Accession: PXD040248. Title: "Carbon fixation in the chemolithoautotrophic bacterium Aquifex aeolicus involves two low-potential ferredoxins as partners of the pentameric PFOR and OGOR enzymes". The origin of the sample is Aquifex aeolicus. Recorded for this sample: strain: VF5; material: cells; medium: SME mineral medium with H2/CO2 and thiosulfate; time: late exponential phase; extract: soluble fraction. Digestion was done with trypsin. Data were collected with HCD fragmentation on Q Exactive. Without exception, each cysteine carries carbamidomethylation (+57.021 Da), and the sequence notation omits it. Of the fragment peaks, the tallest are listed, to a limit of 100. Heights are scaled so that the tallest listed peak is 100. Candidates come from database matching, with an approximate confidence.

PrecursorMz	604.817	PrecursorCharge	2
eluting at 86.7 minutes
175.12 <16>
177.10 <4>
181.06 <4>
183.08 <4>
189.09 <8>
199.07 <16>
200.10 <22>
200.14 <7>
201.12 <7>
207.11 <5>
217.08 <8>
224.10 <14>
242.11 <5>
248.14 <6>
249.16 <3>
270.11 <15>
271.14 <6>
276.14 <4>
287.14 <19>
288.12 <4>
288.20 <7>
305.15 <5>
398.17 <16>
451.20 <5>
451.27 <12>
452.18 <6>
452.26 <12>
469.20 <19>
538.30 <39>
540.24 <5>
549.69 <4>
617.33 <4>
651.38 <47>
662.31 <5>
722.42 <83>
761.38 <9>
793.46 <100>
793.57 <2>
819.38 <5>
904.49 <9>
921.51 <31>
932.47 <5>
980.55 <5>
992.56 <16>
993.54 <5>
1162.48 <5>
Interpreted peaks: y(1) +R at 175.12, y(2) +I at 288.20, y(3) +Y at 451.27, y(4) +S at 538.30, y(5) +L at 651.38, y(6) +A at 722.42, y(7) +A at 793.46, y(8) +Q at 921.51, y(9) +A at 992.56, b(2) +ES at 217.08, b(3) +A at 288.12, y(8)-NH3 at 904.49, y(8)-H2O++ at 452.26, b(2)-H2O at 199.07, b(3)-H2O at 270.11, b(4)-H2O at 398.17, b(5)-H2O at 469.20, b(6)-H2O at 540.24, a(2) at 189.09, int AQ at 200.10, int LS at 201.12, int AQA at 271.14, int SAQ at 287.14
Possible peptides: {"ESAQAALSYIR": 0.99}
Molecular formula: C52H85N15O18
Explained intensity: 81%
Source protein: Lon protease (lon, O66605)
Neutral mass: 1207.619 Da